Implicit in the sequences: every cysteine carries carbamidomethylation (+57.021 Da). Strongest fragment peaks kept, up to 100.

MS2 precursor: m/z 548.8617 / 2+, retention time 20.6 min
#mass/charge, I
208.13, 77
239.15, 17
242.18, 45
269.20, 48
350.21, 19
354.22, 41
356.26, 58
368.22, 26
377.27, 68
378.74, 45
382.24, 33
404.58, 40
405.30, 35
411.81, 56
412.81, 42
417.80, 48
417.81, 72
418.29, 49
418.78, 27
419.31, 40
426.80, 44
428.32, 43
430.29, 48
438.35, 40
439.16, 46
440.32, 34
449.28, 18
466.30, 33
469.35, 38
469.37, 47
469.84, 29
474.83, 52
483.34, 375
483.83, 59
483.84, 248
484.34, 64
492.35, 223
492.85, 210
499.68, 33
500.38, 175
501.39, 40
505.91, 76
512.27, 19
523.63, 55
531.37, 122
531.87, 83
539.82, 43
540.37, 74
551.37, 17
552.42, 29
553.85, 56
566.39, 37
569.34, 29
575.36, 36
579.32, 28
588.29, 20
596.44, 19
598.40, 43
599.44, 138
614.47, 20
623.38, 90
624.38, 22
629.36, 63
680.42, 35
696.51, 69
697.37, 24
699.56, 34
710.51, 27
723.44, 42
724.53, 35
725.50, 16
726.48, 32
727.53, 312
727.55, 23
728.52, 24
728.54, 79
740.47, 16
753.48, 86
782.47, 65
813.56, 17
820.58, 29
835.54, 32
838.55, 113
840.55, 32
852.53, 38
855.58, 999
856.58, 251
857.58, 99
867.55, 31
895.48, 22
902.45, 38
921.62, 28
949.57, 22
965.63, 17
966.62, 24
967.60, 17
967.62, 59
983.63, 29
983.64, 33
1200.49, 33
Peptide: IQQKVRVLL
Confidence: 0.99
Formula: C50H93N15O12
Precursor error: -3.6 ppm
Share of listed intensity explained: 44%
Backbone bonds with an ion: 7 of 8
Source protein: Beta-catenin-interacting protein 1 (CTNNBIP1, Q9NSA3)
Location: 16-24
Precursor neutral mass: 1095.709 Da
Residues the ladder does not order: none
Fragment annotation:
ion	m/z
b(2)	242.18
b(8)^2 or y(4)-17	483.34
y(8)^2	492.35
y(4)	500.38
y(4) 13C	501.39
a(5)	569.34
b(5)-18	579.32
y(5)	599.44
y(6)-17	710.51
y(6)	727.53
b(6)	753.48
b(7)-17	835.54
y(7)-17	838.55
b(7)	852.53
y(7)	855.58
y(7) 13C	856.58
y(8)-17	966.62
y(8)-17 13C	967.60
y(8)	983.64

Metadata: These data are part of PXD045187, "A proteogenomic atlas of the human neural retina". Sample origin: Homo sapiens. The sample: material: neural retina; clinical group: healthy (no visual impairment). Proteins were subjected to digestion with chymotrypsin. Instrument | timsTOF Pro 2. The fragment scans are low resolution (about ±0.5 m/z).